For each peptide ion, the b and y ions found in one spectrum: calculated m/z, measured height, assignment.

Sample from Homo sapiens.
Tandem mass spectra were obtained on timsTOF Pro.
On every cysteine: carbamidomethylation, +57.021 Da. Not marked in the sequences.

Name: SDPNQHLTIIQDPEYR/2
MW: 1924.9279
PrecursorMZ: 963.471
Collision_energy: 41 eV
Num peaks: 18
338.182 100 y2
414.162 20 b4
467.225 58 y3
542.221 52 b5
564.278 62 y4
679.279 44 b6
679.305 62 y5
792.363 32 b7
807.363 73 y6
893.411 49 b8
920.447 41 y7
1006.495 63 b9
1033.531 32 y8
1119.579 37 b10
1134.579 15 y9
1247.638 30 b11
1247.663 17 y10
1362.665 14 b12

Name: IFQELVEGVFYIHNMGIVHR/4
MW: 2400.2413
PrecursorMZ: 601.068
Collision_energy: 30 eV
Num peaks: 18
389.218 46 b3
482.251 50 y8²⁺
518.261 57 b4
524.330 19 y4
538.793 48 y9²⁺
581.352 41 y5
620.324 42 y10²⁺
631.345 8 b5
693.859 100 y11²⁺
712.392 8 y6
730.413 40 b6
743.393 18 y12²⁺
826.435 16 y7
836.425 61 y14²⁺
916.477 24 b8
963.494 22 y8
1045.543 21 b18²⁺
1076.578 9 y9

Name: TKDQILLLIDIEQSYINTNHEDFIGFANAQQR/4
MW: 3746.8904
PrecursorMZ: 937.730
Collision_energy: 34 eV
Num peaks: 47
303.178 100 y2
344.180 37 y6²⁺
345.177 46 b3
406.747 40 b7²⁺
417.714 48 y7²⁺
431.236 34 y3
446.225 60 y8²⁺
463.289 28 b8²⁺
473.235 16 b4
502.273 72 y4
502.767 22 y9²⁺
519.832 40 b9²⁺
577.345 9 b10²⁺
586.320 19 b5
616.316 84 y5
633.887 49 b11²⁺
687.353 37 y6
698.336 17 y12²⁺
698.408 40 b12²⁺
699.404 16 b6
762.438 35 b13²⁺
805.954 38 b14²⁺
812.488 98 b7
823.887 9 y14²⁺
834.422 44 y7
874.411 30 y15²⁺
887.485 7 b15²⁺
891.443 66 y8
925.572 37 b8
931.432 46 y16²⁺
987.974 25 y17²⁺
1004.527 19 y9
1038.656 34 b9
1051.573 19 b18²⁺
1069.506 37 y18²⁺
1108.594 15 b19²⁺
1113.022 7 y19²⁺
1153.683 31 b10
1177.051 46 y20²⁺
1241.573 38 y21²⁺
1241.645 16 b21²⁺
1298.115 47 y22²⁺
1299.158 28 b22²⁺
1355.628 34 y23²⁺
1372.693 47 b23²⁺
1412.170 16 y24²⁺
1457.745 40 b25²⁺

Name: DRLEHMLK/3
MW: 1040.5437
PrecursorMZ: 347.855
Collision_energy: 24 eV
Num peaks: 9
260.197 100 y2
264.652 97 y4²⁺
272.135 79 b2
326.164 81 b5²⁺
385.219 62 b3
514.262 97 b4
528.296 49 y4
651.321 45 b5
770.423 66 y6

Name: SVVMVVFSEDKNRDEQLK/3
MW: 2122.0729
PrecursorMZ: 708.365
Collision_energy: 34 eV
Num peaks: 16
286.176 14 b3
388.255 77 y3
417.217 49 b4
573.299 89 y9²⁺
632.325 64 y5
637.820 100 y10²⁺
668.334 66 b12²⁺
681.336 50 y11²⁺
754.871 30 y12²⁺
788.426 41 y6
804.405 77 y13²⁺
853.939 14 y14²⁺
919.459 39 y15²⁺
968.993 73 y16²⁺
978.496 30 b9
1030.564 37 y8

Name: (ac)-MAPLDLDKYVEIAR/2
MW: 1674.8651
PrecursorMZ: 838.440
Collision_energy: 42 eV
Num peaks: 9
246.156 82 y2
359.240 100 y3
488.283 87 y4
570.259 51 b5
587.351 52 y5
750.414 42 y6
878.509 45 y7
993.536 29 y8
1221.647 29 y10

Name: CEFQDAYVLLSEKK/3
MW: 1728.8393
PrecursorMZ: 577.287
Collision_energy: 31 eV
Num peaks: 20
246.145 11 y4²⁺
275.208 28 y2
290.081 65 b2
404.250 64 y3
437.149 35 b3
490.295 35 y8²⁺
491.282 96 y4
565.208 22 b4
583.327 28 y10²⁺
604.366 88 y5
647.356 31 y11²⁺
680.234 65 b5
717.451 82 y6
720.890 25 y12²⁺
751.272 80 b6
785.412 46 y13²⁺
816.519 100 y7
914.335 12 b7
979.582 24 y8
1050.619 35 y9

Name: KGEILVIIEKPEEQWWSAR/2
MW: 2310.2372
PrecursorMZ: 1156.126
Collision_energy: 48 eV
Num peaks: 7
541.334 56 b5
640.403 91 b6
753.487 100 b7
833.405 62 y6
866.571 18 b8
995.614 78 b9
1316.638 20 y10

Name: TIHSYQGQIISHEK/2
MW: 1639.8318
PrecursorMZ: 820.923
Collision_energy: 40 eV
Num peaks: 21
215.139 15 b2
276.155 33 y2
352.198 50 b3
413.214 93 y3
439.230 34 b4
500.246 100 y4
602.293 41 b5
613.330 39 y5
726.414 18 y6
730.352 41 b6
787.373 16 b7
854.473 6 y7
911.495 37 y8
915.432 38 b8
1028.516 23 b9
1039.553 26 y9
1141.600 13 b10
1202.616 23 y10
1289.648 16 y11
1365.691 6 b12
1426.707 12 y12

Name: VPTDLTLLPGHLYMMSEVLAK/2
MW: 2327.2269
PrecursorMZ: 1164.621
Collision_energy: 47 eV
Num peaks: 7
430.302 84 y4
526.287 49 b5
627.335 42 b6
740.419 61 b7
777.417 35 y7
853.503 93 b8
950.556 100 b9

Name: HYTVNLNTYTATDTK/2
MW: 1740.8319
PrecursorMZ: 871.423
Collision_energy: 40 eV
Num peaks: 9
301.130 100 b2
363.187 77 y3
402.177 27 b3
501.246 89 b4
535.272 48 y5
636.320 28 y6
728.373 32 b6
799.383 33 y7
1441.717 73 y13

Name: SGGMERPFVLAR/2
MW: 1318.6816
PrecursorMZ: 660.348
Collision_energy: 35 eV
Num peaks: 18
202.082 13 b3
246.156 20 y2
333.123 7 b4
359.240 19 y3
458.309 21 y4
462.165 11 b5
605.377 12 y5
618.266 28 b6
702.430 100 y6
715.319 2 b7
858.531 14 y7
862.388 11 b8
961.456 24 b9
987.573 6 y8
1074.540 21 b10
1118.614 7 y9
1145.577 18 b11
1175.635 6 y10

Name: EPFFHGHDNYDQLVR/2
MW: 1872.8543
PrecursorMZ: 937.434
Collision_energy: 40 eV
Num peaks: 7
515.330 95 y4
658.298 57 b5
793.420 100 y6
852.379 27 b7
1022.490 30 y8
1159.549 83 y9
1216.571 28 y10